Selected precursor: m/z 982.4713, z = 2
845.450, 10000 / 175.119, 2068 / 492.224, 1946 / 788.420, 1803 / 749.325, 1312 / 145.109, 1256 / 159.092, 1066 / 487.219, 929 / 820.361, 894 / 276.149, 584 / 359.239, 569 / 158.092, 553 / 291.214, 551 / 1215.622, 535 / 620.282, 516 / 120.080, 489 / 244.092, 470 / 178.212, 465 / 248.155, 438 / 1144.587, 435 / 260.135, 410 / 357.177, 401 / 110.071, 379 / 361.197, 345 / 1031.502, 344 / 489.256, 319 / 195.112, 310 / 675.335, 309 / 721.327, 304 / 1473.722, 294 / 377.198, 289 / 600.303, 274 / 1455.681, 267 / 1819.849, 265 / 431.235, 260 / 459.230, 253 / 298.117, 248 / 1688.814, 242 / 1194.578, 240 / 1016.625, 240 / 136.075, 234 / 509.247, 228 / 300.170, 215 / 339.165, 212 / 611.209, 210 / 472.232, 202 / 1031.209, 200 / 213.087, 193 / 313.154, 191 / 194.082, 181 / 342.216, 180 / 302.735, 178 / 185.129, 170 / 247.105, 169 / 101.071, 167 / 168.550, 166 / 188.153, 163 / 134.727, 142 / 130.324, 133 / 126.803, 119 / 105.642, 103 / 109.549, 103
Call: [+144.1021]-MTDQEAIQDLWQWR (99%)
Modifications: an iTRAQ 4-plex tag on the N-terminus
Formula: C84[13C]3H130N23[15N]O26S
Calculated monoisotopic mass: 1962.9380 Da
Error: -5.1 ppm
Intensity explained: 44%
Backbone bonds with an ion: 12 of 13
Protein: Nucleophosmin (Npm1, Q61937)
Stretches of unproven order: Q8-D9
What each peak is: 101.071 [immonium Q], 145.109 [intact tag], 158.092 [y1-17], 159.092 [immonium W], 175.119 [y1], 248.155 [a1], 276.149 [b1], 357.177 [int IQD], 361.197 [y2], 377.198 [b2], 472.232 [y3-17], 489.256 [y3], 492.224 [b3], 620.282 [b4], 675.335 [y4], 721.327 [a5], 749.325 [b5], 788.420 [y5], 820.361 [b6], 1031.502 [y7], 1144.587 [y8], 1215.622 [y9], 1688.814 [y13]

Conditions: Organism(s): Mus musculus. Conditions of this sample: material: sperm; itraq mix: Cmtm4 knockout and wild type. Protease used: trypsin. The measurements were made on Q Exactive.